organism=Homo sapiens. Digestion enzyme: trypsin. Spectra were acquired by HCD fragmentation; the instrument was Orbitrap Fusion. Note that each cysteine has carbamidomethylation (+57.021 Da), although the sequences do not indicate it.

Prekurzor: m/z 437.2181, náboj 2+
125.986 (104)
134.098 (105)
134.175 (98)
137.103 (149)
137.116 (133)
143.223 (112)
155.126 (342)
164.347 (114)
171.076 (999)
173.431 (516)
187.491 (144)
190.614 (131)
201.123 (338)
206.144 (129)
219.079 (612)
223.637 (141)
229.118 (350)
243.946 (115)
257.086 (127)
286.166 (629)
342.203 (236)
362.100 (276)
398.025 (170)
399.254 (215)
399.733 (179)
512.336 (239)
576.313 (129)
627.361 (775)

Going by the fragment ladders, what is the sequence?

The uncharged mass of the precursor at m/z 437.2181 (2+) is 872.422 Da.

y-ion series, C-terminus onward, starting at 19.018 (water plus a proton):
y1 155.126: +136.108 = K(+8.01)
y2 286.166: +131.040 = M
y3 399.254: +113.088 = L/I
y4 512.336: +113.082 = L/I
y5 627.361: +115.025 = D
What is left from the last y ion to MH+: 246.07 = a mass that would fit D + M

Partial sequence: (246.07 Da)DLLMK[Label:13C(6)15N(2)]. L = Leu or Ile.

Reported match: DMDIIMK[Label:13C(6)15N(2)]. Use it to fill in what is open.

Gap 246.07 -> DM (246.067)
Whole peptide: calculated 872.423 Da, measured 872.422.

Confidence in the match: 99%
Ion assignments: 155.126 y1 | 286.166 y2 | 399.254 y3 | 512.336 y4 | 627.361 y5 | 362.100 b3 | 137.116 y1-H2O | 219.079 a2 | 201.123 DI-CO internal | 229.118 DI internal | 342.203 DII internal